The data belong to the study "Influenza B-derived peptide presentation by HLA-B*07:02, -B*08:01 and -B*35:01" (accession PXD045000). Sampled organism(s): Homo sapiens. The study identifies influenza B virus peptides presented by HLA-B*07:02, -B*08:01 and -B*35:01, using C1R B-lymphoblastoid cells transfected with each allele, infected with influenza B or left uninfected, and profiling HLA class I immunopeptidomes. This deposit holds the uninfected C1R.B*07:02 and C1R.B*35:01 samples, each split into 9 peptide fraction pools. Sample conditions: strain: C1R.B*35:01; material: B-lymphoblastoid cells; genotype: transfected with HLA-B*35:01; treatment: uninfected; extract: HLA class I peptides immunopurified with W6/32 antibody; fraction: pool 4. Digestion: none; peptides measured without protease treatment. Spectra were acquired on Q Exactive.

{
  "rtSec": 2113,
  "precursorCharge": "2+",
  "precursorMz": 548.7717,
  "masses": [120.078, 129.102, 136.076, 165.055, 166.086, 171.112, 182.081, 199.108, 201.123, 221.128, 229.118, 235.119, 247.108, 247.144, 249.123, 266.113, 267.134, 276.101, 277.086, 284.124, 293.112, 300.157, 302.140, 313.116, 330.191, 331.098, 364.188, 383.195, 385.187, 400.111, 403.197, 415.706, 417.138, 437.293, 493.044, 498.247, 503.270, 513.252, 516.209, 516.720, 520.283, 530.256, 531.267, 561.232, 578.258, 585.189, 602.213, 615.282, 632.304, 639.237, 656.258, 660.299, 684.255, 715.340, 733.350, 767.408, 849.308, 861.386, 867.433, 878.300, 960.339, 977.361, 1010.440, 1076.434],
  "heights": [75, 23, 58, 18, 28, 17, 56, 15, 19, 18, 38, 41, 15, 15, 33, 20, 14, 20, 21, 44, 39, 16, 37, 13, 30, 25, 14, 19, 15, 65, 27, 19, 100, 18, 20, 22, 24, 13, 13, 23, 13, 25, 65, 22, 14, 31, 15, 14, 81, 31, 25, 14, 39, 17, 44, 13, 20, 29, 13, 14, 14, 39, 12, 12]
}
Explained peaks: y1 (166.09) | y2 (267.13) | y3 (364.19) | y8(2+) (498.25) | b2 (199.11) | b6 (733.35) | b7(2+) (415.71) | y2-H2O (249.12) | b6-H2O (715.34) | a2 (171.11) | int PQKYD (632.30) | immonium F (120.08) | immonium Y (136.08)
Candidate peptides:
* TPQKYDPTF, high
Formula: C51H73N11O16
Theoretical neutral mass: 1095.5237 Da
Precursor mass error: +4.7 ppm
Intensity explained: 25%
Backbone bonds with an ion: 5 of 8
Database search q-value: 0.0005
Protein: Choline transporter-like protein 2 (SLC44A2, Q8IWA5)
Residues: 14-22
Taxon: Homo sapiens
Measured neutral mass: 1095.529 Da
Stretches of unproven order: Q3-D6